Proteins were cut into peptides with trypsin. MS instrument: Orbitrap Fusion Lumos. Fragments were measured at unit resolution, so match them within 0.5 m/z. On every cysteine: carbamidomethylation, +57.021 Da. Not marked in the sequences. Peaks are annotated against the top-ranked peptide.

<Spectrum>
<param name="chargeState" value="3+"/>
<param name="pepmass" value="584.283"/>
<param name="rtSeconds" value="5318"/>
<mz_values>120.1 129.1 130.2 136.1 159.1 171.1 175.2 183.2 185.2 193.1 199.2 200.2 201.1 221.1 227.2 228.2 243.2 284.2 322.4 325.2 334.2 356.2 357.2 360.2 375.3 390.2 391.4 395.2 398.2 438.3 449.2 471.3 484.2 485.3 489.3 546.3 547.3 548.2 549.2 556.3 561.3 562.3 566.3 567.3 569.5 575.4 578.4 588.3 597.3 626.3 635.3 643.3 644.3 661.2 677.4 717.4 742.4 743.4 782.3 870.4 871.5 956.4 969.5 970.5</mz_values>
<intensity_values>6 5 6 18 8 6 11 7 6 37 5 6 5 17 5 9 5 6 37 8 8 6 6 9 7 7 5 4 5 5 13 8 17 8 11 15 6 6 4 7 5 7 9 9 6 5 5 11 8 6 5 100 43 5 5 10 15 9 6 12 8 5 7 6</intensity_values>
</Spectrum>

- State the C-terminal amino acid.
  The residue is arginine (R).

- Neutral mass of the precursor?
  1749.827 Da = 3 × (m/z − 1.00728).

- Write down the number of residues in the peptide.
  A total of 14 residues.

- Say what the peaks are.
  136.1 Imm-Y
159.1 Imm-W
175.2 y1
193.1 a2
221.1 b2
228.2 y2-H2O
322.4 y5^2
334.2 b3
360.2 y3
449.2 b4
546.3 y4
547.3 y4 13C
626.3 y5-NH3
635.3 b5
643.3 y5
644.3 y5 13C
742.4 y6
743.4 y6 13C
782.3 b6
870.4 y7
871.5 y7 13C
969.5 y8

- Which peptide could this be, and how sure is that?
  GYIDWM[+15.9949]VQVPWNAR
Match confidence: 99%

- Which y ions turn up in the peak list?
  y1, y3, y4, y5, y6, y7 and y8.

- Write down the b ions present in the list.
  b2, b3, b4, b5 and b6.

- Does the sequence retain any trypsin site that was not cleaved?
  The peptide contains none.

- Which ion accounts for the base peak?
  m/z 643.3 is assigned as y5, that is, the last 5 residues (PWNAR), charge 1+.